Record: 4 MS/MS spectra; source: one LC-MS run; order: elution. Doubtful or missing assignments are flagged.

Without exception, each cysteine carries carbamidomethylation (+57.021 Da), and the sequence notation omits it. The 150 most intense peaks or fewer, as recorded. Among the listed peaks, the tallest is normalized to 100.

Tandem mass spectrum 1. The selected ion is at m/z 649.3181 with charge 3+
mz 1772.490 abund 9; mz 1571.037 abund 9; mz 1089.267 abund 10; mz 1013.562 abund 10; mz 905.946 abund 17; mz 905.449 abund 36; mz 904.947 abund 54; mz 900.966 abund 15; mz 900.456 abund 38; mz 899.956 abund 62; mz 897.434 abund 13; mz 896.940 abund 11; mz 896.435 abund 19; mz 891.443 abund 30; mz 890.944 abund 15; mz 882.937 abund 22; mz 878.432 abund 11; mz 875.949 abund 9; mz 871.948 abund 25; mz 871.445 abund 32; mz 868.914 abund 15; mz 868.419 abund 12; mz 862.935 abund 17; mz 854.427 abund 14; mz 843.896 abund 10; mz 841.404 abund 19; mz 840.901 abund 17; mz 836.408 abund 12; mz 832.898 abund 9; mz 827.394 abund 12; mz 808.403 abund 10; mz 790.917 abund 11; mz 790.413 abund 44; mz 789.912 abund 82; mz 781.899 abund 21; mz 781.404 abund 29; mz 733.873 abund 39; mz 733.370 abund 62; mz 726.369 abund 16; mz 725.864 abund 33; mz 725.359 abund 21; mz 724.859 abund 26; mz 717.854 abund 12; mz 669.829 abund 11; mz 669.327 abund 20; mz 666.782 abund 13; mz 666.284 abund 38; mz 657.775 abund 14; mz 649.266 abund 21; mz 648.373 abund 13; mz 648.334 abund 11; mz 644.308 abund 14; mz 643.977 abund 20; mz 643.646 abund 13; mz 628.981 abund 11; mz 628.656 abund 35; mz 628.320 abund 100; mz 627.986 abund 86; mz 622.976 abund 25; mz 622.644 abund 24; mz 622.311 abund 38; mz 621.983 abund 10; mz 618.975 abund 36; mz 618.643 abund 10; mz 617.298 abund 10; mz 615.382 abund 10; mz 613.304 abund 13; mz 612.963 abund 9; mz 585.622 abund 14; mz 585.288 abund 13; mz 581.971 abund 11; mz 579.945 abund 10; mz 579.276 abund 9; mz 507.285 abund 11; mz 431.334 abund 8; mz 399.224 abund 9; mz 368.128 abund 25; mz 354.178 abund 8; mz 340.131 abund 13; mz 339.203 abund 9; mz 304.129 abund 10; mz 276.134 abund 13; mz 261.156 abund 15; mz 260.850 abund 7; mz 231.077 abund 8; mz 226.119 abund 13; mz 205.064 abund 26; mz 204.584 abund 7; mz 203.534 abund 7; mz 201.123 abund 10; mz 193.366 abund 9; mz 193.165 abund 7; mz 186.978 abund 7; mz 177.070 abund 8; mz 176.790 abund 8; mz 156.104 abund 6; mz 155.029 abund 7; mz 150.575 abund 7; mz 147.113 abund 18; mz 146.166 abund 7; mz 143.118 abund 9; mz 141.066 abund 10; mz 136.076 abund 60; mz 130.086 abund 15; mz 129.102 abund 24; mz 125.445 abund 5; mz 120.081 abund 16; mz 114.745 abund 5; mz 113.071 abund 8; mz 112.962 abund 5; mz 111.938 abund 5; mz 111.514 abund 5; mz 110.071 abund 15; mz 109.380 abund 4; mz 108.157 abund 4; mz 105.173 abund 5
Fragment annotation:
* 129.102 = y1-18
* 130.086 = y1-17
* 136.076 = Y immonium
* 141.066 = b2-64
* 147.113 = y1
* 177.070 = a2
* 205.064 = b2
* 261.156 = y2
* 304.129 = b3-64
* 340.131 = a3
* 368.128 = b3
* 615.382 = y5
* 617.298 = y10-18^2
* 627.986 = precursor-64^3
* 628.320 = precursor-64^3 M+1
* 628.656 = precursor-64^3 M+2
* 643.646 = precursor-17^3
* 643.977 = precursor-17^3 M+1
* 644.308 = precursor-17^3 M+2
* 724.859 = y12-17^2
* 725.359 = y12-17^2 M+1
* 725.864 = y12-17^2 M+2
* 726.369 = y12-17^2 M+3
* 733.370 = y12^2
* 733.873 = y12^2 M+1
* 781.404 = y13-17^2
* 781.899 = y13-17^2 M+1
* 789.912 = y13^2
* 790.413 = y13^2 M+1
* 790.917 = y13^2 M+2
* 862.935 = y14-17^2
* 871.445 = y14^2
* 871.948 = y14^2 M+1
* 890.944 = y15-18^2
* 891.443 = y15-17^2
* 899.956 = y15^2
* 900.456 = y15^2 M+1
Rank 1: M(+15.99)GYLTIEQINNILQNK and a calcium ion in place of two protons (+37.947 Da), position not fixed by the fragments [very low, 35%]

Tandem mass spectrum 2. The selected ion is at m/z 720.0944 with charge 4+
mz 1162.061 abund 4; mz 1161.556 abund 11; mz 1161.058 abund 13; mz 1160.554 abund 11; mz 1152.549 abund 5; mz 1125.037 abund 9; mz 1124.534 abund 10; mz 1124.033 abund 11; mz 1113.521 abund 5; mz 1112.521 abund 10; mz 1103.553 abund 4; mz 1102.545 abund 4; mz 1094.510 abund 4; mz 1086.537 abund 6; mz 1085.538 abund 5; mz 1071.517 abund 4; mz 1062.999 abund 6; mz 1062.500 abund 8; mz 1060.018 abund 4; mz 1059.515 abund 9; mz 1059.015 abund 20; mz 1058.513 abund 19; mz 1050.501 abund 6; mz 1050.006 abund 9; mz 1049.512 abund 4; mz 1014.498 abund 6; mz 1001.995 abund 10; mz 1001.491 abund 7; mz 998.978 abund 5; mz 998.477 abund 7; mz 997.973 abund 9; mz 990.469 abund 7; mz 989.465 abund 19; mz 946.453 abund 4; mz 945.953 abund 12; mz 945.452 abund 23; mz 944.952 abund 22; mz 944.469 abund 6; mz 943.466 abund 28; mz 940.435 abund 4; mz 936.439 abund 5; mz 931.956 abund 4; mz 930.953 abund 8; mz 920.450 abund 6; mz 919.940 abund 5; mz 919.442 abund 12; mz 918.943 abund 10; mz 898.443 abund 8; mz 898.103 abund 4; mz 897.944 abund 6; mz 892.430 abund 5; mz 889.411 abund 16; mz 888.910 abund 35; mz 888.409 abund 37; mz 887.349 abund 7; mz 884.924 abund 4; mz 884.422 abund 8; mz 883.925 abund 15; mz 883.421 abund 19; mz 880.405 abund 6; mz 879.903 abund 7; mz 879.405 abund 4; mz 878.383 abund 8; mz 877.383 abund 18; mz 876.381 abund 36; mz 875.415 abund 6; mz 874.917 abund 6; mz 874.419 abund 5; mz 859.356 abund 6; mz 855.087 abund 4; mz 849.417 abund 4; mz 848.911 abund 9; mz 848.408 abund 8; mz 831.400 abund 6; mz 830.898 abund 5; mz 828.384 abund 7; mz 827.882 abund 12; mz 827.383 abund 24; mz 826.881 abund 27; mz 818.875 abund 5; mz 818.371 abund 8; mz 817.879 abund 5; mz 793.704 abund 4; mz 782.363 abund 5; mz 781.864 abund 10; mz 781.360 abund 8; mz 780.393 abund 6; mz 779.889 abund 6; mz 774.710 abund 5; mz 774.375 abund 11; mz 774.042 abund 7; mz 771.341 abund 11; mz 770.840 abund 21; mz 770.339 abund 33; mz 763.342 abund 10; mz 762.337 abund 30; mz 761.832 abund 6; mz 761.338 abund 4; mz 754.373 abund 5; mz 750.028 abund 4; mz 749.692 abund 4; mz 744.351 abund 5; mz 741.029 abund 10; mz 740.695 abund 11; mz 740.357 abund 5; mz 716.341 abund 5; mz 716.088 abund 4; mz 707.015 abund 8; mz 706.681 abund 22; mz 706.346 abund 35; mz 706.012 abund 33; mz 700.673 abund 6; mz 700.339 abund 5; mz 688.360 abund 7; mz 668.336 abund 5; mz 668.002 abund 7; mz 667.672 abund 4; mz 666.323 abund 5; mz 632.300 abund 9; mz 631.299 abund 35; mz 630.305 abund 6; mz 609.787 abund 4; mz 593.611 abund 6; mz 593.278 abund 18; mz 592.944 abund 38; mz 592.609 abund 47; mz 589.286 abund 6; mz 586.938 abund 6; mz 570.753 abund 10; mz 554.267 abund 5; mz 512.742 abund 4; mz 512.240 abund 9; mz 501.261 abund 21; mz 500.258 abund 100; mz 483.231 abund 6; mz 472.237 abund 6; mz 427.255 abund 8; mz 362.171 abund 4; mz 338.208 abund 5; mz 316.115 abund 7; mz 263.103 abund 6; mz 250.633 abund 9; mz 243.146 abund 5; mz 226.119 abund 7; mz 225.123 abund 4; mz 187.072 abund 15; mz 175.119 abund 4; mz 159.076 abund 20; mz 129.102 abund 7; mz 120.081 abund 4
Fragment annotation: no assignments
Rank 1: none found

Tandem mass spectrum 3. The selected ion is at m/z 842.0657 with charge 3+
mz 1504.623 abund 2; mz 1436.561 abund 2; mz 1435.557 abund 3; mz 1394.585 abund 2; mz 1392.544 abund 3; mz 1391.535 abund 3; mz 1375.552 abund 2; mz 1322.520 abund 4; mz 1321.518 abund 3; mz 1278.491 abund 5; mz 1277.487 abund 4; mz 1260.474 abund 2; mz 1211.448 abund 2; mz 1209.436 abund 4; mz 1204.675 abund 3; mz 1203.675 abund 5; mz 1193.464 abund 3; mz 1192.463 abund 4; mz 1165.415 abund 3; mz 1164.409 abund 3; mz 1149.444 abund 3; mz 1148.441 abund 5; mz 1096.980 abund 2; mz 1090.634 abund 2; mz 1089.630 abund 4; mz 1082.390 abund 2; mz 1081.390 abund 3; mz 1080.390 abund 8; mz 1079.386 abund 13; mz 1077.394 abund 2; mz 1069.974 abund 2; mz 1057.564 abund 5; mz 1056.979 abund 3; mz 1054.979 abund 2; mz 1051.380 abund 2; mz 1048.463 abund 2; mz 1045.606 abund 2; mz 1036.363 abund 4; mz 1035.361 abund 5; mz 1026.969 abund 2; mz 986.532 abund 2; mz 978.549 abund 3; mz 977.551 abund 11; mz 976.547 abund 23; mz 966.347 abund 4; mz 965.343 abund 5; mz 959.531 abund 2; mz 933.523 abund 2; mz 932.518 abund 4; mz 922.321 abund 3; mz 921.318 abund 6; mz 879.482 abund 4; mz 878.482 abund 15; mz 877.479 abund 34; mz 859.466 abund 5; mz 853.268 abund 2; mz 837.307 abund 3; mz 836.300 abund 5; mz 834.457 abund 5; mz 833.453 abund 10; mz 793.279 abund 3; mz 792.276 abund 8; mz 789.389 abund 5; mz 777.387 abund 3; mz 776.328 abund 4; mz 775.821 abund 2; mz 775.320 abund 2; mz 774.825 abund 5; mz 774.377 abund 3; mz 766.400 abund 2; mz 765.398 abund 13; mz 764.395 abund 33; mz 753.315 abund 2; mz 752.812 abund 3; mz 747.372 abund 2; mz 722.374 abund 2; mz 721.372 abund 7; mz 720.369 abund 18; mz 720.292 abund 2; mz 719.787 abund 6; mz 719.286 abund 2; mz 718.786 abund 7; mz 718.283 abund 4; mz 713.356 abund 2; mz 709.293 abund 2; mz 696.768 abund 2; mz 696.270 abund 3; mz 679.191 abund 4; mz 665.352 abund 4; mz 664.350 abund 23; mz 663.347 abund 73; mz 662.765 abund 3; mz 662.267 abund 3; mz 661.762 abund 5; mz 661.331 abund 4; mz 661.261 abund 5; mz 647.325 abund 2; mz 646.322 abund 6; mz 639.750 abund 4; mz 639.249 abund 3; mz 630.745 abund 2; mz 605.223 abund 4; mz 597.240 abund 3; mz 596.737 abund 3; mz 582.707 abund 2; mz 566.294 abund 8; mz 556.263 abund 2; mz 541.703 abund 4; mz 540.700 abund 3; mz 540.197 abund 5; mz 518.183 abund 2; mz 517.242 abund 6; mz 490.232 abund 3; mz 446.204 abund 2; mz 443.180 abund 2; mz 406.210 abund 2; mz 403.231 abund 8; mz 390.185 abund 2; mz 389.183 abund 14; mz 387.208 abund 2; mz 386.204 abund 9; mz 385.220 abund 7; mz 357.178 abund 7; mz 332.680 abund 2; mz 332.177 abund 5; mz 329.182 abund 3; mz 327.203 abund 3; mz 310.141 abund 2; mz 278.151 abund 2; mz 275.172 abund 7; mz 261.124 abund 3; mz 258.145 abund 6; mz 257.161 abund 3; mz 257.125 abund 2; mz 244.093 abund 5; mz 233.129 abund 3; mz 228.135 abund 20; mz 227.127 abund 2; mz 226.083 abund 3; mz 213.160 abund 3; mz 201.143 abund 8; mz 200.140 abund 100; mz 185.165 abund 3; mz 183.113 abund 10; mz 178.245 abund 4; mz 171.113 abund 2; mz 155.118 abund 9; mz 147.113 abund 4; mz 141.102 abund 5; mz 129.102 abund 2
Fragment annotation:
* 129.102 = y1-18
* 147.113 = y1
* 185.165 = internal-LV-28
* 200.140 = a2
* 201.143 = a2 M+1
* 213.160 = internal-LV
* 226.083 = internal-EN-18
* 228.135 = b2
* 233.129 = internal-PY-28
* 244.093 = internal-EN
* 257.125 = internal-QQ
* 257.161 = y2-18
* 258.145 = y2-17
* 261.124 = internal-PY
* 275.172 = y2
* 327.203 = internal-NLV
* 332.177 = y5^2
* 332.680 = y5^2 M+1
* 357.178 = internal-LEN
* 385.220 = y3-18
* 386.204 = y3-17
* 387.208 = y3-17 M+1
* 389.183 = internal-PYQ
* 390.185 = internal-PYQ M+1
* 403.231 = y3
* 490.232 = internal-TPYQ
* 517.242 = internal-PYQQ
* 566.294 = y4
* 646.322 = y5-17
* 647.325 = y5-17 M+1
* 663.347 = y5
* 664.350 = y5 M+1
* 665.352 = y5 M+2
* 747.372 = y6-17
* 764.395 = y6
* 765.398 = y6 M+1
* 766.400 = y6 M+2
* 836.300 = b7
* 837.307 = b7 M+1
* 859.466 = y7-18
* 877.479 = y7
* 878.482 = y7 M+1
* 879.482 = y7 M+2
* 965.343 = b8
* 966.347 = b8 M+1
* 976.547 = y8
* 977.551 = y8 M+1
* 978.549 = y8 M+2
* 1079.386 = b9
* 1080.390 = b9 M+1
* 1081.390 = b9 M+2
* 1082.390 = b9 M+3
* 1089.630 = y9
* 1090.634 = y9 M+1
* 1192.463 = b10
* 1193.464 = b10 M+1
* 1203.675 = y10
* 1204.675 = y10 M+1
* 1321.518 = b11
* 1322.520 = b11 M+1
* 1435.557 = b12
* 1436.561 = b12 M+1
Rank 1: NIPTEDLENLENLVLTPYQQK with an iron(III) ion in place of three protons (+52.911 Da) (unlocalised) [fairly high, 90%]

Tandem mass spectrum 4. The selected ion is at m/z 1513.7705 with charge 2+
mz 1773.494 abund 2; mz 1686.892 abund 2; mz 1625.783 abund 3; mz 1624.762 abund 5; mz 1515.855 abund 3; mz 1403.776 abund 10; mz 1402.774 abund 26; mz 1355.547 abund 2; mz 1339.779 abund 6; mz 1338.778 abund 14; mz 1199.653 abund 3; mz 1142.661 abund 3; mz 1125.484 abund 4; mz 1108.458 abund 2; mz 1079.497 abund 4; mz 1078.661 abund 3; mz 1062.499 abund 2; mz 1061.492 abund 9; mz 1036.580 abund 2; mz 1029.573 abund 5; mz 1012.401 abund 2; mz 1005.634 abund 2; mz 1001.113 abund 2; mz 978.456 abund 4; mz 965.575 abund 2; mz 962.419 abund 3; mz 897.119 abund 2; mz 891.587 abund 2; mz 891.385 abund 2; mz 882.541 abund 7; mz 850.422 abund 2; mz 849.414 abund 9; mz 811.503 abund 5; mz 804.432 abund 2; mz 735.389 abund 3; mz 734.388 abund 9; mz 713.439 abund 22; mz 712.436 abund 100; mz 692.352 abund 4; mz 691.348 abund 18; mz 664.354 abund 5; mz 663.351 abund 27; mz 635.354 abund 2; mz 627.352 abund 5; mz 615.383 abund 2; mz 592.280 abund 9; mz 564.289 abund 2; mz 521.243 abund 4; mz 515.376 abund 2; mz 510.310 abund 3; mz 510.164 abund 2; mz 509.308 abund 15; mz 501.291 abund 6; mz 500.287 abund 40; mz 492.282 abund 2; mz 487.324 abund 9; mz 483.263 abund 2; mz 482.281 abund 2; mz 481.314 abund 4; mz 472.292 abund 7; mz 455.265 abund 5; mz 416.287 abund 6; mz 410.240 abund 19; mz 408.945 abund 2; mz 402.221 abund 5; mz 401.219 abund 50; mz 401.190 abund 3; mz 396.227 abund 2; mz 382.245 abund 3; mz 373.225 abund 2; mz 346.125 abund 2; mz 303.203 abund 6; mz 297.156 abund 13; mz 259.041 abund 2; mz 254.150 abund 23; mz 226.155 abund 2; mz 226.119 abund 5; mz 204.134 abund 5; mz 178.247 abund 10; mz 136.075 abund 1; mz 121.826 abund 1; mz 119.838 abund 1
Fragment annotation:
* 136.075 = Y immonium
* 204.134 = y2
* 226.119 = internal-PQ
* 226.155 = a2
* 254.150 = b2
* 297.156 = internal-PQA
* 303.203 = y3
* 346.125 = internal-DET
* 373.225 = a3
* 396.227 = internal-AVPQ
* 401.219 = b3
* 402.221 = b3 M+1
* 410.240 = internal-PQAL
* 416.287 = y4
* 472.292 = a4
* 482.281 = b4-18
* 483.263 = b4-17
* 487.324 = y5
* 500.287 = b4
* 501.291 = b4 M+1
* 509.308 = internal-PQALV
* 510.310 = internal-PQALV M+1
* 521.243 = internal-PYLM(+15.99)
* 592.280 = internal-PYLM(+15.99)A
* 615.383 = y6
* 635.354 = a5
* 663.351 = b5
* 664.354 = b5 M+1
* 691.348 = internal-PYLM(+15.99)AV
* 692.352 = internal-PYLM(+15.99)AV M+1
* 712.436 = y7
* 713.439 = y7 M+1
* 734.388 = b6
* 735.389 = b6 M+1
* 811.503 = y8
* 849.414 = b7
* 850.422 = b7 M+1
* 882.541 = y9
* 965.575 = y10-64
* 978.456 = b8
* 1029.573 = y10
* 1061.492 = b9-18
* 1062.499 = b9-18 M+1
* 1078.661 = y11-64
* 1079.497 = b9
* 1142.661 = y11
* 1338.778 = y13-64
* 1339.779 = y13-64 M+1
* 1402.774 = y13
* 1403.776 = y13 M+1
* 1515.855 = y14
* 1624.762 = b14
Rank 1: (+26.02)-LNFVYADETFNGNIPYLM(+15.99)AVPQALVGK [fairly high, 90%]
Precursor mass error: +0.2 ppm | Cleavages seen: 20 of 26

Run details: Sampled organism(s): Prevotella intermedia ATCC 25611 = DSM 20706. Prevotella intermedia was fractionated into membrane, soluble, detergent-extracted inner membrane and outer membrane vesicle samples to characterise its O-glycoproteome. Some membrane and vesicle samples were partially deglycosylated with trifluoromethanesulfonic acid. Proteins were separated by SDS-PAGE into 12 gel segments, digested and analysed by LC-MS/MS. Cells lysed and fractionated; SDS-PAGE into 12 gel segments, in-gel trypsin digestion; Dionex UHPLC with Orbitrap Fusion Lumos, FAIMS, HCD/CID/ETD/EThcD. Peptides were produced with trypsin as the protease. Acquired on Orbitrap Fusion Lumos.